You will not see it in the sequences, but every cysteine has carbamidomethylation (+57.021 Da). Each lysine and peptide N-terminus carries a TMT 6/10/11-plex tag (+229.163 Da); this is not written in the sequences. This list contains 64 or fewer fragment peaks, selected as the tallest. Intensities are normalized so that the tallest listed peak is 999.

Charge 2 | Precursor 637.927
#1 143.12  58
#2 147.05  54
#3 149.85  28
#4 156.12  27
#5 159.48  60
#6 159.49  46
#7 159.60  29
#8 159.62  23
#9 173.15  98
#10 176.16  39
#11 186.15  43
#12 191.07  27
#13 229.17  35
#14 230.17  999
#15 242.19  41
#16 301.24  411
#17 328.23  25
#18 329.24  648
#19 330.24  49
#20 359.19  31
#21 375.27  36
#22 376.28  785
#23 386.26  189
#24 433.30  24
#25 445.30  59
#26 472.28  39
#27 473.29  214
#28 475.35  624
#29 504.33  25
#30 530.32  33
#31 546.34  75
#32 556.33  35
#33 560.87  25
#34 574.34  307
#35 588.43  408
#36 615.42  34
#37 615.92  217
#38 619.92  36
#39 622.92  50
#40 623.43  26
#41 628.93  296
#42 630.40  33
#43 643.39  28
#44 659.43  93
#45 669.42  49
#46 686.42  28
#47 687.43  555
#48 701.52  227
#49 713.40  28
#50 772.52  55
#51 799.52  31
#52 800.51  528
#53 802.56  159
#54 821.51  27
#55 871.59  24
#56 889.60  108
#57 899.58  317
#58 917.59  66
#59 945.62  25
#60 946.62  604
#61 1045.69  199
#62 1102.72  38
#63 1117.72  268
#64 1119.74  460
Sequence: VGSTLIVK
Reliability: firm
Calculated monoisotopic mass: 1273.8375 Da
Precursor neutral mass: 1273.839 Da
Fragment matches:
- 230.17: intact tag
- 301.24: a1
- 329.24: b1
- 359.19: GSTL internal
- 376.28: y1
- 386.26: b2
- 445.30: y6++
- 473.29: b3
- 475.35: y2
- 546.34: a4
- 556.33: b4-H2O
- 574.34: b4
- 588.43: y3
- 628.93: precursor-H2O++
- 659.43: a5
- 669.42: b5-H2O
- 687.43: b5
- 701.52: y4
- 800.51: b6
- 802.56: y5
- 871.59: y6-H2O
- 889.60: y6
- 899.58: b7
- 946.62: y7

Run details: Sample: Chlamydomonas reinhardtii. Recorded for this sample: material: extracellular vesicles from culture medium. The peptides come from proteins digested with trypsin. Mass spectrometer: Orbitrap Fusion. Fragmentation method: HCD.